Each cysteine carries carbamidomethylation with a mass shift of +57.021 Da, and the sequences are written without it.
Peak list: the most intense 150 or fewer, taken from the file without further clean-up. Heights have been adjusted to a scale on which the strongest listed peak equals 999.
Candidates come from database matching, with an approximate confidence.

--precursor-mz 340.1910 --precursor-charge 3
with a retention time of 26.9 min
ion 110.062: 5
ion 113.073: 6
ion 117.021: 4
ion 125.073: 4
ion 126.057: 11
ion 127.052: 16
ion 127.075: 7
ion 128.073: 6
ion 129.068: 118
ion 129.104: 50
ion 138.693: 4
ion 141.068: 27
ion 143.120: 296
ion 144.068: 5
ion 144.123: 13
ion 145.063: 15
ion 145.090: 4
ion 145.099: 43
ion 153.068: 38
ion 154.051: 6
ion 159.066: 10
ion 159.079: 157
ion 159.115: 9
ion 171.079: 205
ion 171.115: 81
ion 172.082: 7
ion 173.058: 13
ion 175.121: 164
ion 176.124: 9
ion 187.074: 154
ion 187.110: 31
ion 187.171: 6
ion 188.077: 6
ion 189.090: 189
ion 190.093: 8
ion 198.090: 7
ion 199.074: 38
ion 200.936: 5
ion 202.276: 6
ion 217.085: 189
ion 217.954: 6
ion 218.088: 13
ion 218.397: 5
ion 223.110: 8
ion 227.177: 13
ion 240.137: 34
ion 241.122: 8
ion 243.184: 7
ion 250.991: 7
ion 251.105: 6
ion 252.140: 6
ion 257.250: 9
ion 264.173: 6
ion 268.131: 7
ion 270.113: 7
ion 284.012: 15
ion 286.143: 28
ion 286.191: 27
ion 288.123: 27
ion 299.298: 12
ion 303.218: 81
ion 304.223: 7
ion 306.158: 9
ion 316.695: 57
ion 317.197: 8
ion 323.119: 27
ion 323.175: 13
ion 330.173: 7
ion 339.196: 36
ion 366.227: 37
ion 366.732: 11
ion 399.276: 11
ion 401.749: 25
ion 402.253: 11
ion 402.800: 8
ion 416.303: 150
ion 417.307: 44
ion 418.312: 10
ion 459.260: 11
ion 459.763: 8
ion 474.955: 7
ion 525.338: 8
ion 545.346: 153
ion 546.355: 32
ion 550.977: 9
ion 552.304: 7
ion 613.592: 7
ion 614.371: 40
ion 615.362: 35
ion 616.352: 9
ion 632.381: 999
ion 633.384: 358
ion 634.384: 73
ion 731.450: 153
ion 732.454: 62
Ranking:
1. TN(deam)AVSEIKR	near certain, 99%
Modified residues: deamidation on N2
Monoisotopic mass: 1017.5455 Da
Error: +5.6 ppm
Share of listed intensity explained: 81%
Backbone bonds with an ion: 8 of 8
Measured neutral mass: 1017.551 Da
Residues the ladder does not order: none
Explained peaks:
| m/z | ion |
|---|---|
| 175.121 | y1+ |
| 303.218 | y2+ |
| 416.303 | y3+ |
| 545.346 | y4+ |
| 632.381 | y5+ |
| 316.695 | y5++ |
| 731.450 | y6+ |
| 366.227 | y6++ |
| 401.749 | y7++ |
| 459.260 | y8++ |
| 217.085 | b2+ |
| 288.123 | b3+ |
| 286.191 | y2-NH3+ |
| 399.276 | y3-NH3+ |
| 264.173 | y4-H2O++ |
| 614.371 | y5-H2O+ |
| 615.362 | y5-NH3+ |
| 199.074 | b2-H2O+ |
| 270.113 | b3-H2O+ |
| 189.090 | a2+ |
| 143.120 | int(AV-CO) |
| 159.079 | int(N(deam)A-CO) |
| 159.115 | int(VS-CO) |
| 171.115 | int(AV) |
| 187.074 | int(N(deam)A) |
| 187.110 | int(VS) |
| 286.143 | int(N(deam)AV) |
| 144.123 | int(AV-CO) iso1 |
| 176.124 | y1+ iso1 |
| 188.077 | int(N(deam)A) iso1 |
| 190.093 | a2+ iso1 |
| 218.088 | b2+ iso1 |
| 304.223 | y2+ iso1 |
| 317.197 | y5++ iso1 |
| 366.732 | y6++ iso1 |
| 402.253 | y7++ iso1 |
| 417.307 | y3+ iso1 |
| 418.312 | y3+ iso2 |
| 459.763 | y8++ iso1 |
| 546.355 | y4+ iso1 |
| 633.384 | y5+ iso1 |
| 634.384 | y5+ iso2 |
| 732.454 | y6+ iso1 |

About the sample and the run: This sample is of Homo sapiens origin. Protein digestion was performed with trypsin. Note that fragmentation was by HCD.